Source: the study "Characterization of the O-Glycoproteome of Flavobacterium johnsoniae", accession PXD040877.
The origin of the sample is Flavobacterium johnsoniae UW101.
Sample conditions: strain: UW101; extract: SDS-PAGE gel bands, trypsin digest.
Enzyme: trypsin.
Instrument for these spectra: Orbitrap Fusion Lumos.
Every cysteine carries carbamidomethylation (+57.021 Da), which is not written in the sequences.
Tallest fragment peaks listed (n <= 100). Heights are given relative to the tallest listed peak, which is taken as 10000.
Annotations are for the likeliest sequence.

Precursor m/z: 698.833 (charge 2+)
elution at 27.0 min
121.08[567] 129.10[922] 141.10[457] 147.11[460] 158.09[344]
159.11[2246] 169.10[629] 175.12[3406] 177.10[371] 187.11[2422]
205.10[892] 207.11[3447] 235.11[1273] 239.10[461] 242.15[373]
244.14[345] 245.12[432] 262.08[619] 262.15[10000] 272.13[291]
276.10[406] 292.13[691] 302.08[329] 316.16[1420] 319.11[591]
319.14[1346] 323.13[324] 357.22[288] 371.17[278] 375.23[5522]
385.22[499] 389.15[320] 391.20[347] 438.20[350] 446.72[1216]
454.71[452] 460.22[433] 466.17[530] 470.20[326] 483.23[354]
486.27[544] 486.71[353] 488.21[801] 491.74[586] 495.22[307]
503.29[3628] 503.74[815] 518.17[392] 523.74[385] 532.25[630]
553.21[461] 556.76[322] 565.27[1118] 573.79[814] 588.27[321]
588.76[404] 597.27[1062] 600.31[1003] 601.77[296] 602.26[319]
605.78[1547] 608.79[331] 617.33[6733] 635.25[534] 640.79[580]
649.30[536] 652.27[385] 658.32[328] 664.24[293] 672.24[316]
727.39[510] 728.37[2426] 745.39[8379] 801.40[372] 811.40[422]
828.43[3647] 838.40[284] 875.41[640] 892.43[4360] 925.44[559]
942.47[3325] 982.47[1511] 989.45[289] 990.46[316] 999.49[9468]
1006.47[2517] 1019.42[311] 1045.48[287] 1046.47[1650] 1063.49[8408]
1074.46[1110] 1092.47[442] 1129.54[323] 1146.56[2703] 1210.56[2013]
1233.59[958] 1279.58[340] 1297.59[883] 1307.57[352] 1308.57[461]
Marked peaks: 262.15: y2, 999.49: y9-CH4SO, 1063.49: y9, 745.39: y6, 617.33: y5, 375.23: y3, 892.43: y7, 828.43: y7-CH4SO, 503.29: y4, 207.11: SF-CO internal, 175.12: y1, 942.47: y8-CH4SO, 1146.56: y10-CH4SO, 1006.47: y8, 728.37: y6-NH3, 187.11: b2, 159.11: a2, 1210.56: y10, 1046.47: y9-NH3, 605.78: y10^2, 316.16: b3-H2O, 319.14: FGN internal, 235.11: SF internal, 446.72: y7^2, 597.27: y10-NH3^2, 600.31: y5-NH3, 1233.59: y11-CH4SO, 205.10: FG internal, 1297.59: y11, 503.74: y8^2, 573.79: y10-CH4SO^2, 488.21: b5-NH3, 292.13: SFG internal, 875.41: y7-NH3, 532.25: y9^2, 169.10: b2-H2O, 262.08: NM(+15.99) internal, 319.11: GNM(+15.99) internal, 640.79: y11-NH3^2, 486.27: y4-NH3, 649.30: y11^2, 635.25: b6-NH3, 466.17: FGNM(+15.99) internal, 727.39: y6-H2O, 245.12: y2-NH3, 276.10: M(+15.99)Q internal, 523.74: y9-NH3^2, 652.27: b6, 242.15: QI internal, 177.10: FG-CO internal, 438.20: y7-NH3^2, 391.20: b4, 244.14: y2-H2O, 158.09: y1-NH3, 1279.58: y11-H2O, 495.22: y8-NH3^2, 989.45: y8-NH3, 357.22: y3-H2O, 1045.48: y9-H2O, 371.17: QNQ internal
Possible peptides:
1) VSFGNM(+15.99)QNQISR (prob. 99%)
Chemical formula: C57H93N19O20S
Monoisotopic mass: 1395.6565 Da
Share of listed intensity explained: 86%
From protein: Porin (Fjoh_1779, A5FJ03)
Observed mass: 1395.651 Da
Specificity: one end was not made by the enzyme